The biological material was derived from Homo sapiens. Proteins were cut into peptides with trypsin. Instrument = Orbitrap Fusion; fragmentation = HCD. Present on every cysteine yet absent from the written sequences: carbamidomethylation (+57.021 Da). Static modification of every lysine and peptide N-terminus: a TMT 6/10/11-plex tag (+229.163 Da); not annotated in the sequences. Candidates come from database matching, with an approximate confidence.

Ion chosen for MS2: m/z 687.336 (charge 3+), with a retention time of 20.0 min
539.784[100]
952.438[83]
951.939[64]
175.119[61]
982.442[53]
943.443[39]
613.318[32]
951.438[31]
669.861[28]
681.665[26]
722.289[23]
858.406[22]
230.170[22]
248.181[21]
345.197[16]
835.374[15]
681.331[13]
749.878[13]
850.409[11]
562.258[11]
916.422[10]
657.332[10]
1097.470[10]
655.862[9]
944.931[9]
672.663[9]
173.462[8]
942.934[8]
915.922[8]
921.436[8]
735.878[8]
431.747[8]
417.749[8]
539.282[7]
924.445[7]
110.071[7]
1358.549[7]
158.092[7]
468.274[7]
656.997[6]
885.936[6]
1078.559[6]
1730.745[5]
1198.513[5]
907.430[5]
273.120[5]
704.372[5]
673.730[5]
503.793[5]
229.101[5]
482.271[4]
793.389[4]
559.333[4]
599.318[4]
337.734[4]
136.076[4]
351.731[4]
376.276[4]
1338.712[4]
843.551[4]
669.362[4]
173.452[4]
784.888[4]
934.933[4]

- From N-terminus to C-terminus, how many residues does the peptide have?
  It contains 13 residues.

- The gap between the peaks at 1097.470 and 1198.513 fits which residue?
  Subtraction gives 101.043, which matches the residue mass of threonine (T) (101.048).

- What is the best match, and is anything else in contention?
  DKCTDFLCSNADR
Confidence in the match: 99%
Also possible: nothing close

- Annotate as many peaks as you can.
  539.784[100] [b5++]
952.438[83] [n/a]
951.939[64] [n/a]
175.119[61] [y1]
982.442[53] [y8]
943.443[39] [b12++]
613.318[32] [b6++]
951.438[31] [n/a]
669.861[28] [b7++]
681.665[26] [precursor-NH3+++]
722.289[23] [y6]
858.406[22] [y12++]
230.170[22] [cleaved tag]
248.181[21] [n/a]
345.197[16] [b1]
835.374[15] [y7]
681.331[13] [precursor-H2O+++]
749.878[13] [b8++]
850.409[11] [b10++]
562.258[11] [y5]
916.422[10] [n/a]
657.332[10] [n/a]
1097.470[10] [y9]
655.862[9] [n/a]
944.931[9] [n/a]
672.663[9] [n/a]
173.462[8] [n/a]
942.934[8] [n/a]
915.922[8] [n/a]
921.436[8] [n/a]
735.878[8] [n/a]
431.747[8] [b3++]
417.749[8] [n/a]
539.282[7] [n/a]
924.445[7] [n/a]
110.071[7] [n/a]
1358.549[7] [y11]
158.092[7] [y1-NH3]
468.274[7] [n/a]
656.997[6] [n/a]
885.936[6] [b11++]
1078.559[6] [b5]
1730.745[5] [n/a]
1198.513[5] [y10]
907.430[5] [n/a]
273.120[5] [y2-NH3]
704.372[5] [n/a]
673.730[5] [n/a]
503.793[5] [n/a]
229.101[5] [n/a]
482.271[4] [b4++]
793.389[4] [b9++]
559.333[4] [n/a]
599.318[4] [n/a]
337.734[4] [n/a]
136.076[4] [n/a]
351.731[4] [b2++]
376.276[4] [n/a]
1338.712[4] [b7]
843.551[4] [n/a]
669.362[4] [n/a]
173.452[4] [n/a]
784.888[4] [n/a]
934.933[4] [b12-NH3++]

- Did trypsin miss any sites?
  Missed after K2; count 1.

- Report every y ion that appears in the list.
  y1, y5, y6, y7, y8, y9, y10, y11 and y12.

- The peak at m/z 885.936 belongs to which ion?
  m/z 885.936 represents b11++, namely the first 11 residues (DKCTDFLCSNA), charge 2+.